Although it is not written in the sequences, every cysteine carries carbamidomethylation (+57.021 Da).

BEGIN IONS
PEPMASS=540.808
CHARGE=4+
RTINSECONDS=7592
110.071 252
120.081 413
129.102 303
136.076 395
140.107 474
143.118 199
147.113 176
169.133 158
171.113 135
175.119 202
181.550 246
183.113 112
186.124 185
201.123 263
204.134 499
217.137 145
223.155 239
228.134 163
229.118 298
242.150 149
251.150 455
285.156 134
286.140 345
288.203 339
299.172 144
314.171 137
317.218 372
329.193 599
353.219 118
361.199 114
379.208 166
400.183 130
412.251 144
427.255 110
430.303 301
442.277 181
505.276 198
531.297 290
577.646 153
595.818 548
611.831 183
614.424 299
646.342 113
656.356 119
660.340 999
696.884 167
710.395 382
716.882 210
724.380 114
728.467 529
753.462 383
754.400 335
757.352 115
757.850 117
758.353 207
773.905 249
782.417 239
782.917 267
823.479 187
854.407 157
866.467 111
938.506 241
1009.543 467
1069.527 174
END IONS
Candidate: HLQLAIRNDEELNK[Propionyl]LLGK 0.90
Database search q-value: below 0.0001
Neutral mass: 2159.203 Da
Order not fixed by the main ion series: H1-L2, L4-D9
Labelled peaks:
147.113 y1
204.134 y2
317.218 y3
430.303 y4
614.424 y5
728.467 y6
251.150 b2
379.208 b3
531.297 b9++
595.818 b10++
660.340 b11++
716.882 b12++
773.905 b13++
577.646 b14+++
129.102 y1-H2O
186.124 y2-H2O
361.199 b3-H2O
223.155 a2
110.071 imm H

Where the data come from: Species listed for the study: Escherichia coli and Homo sapiens. Recorded for this sample: strain: A549; material: cells; treatment: no fixation; dose: 1 mM labeling reagent; time: 30 min labeling; medium: Ham's F-12K with 10% FBS. The enzyme used for digestion was trypsin. Fragmentation by HCD; spectra measured on Orbitrap Eclipse.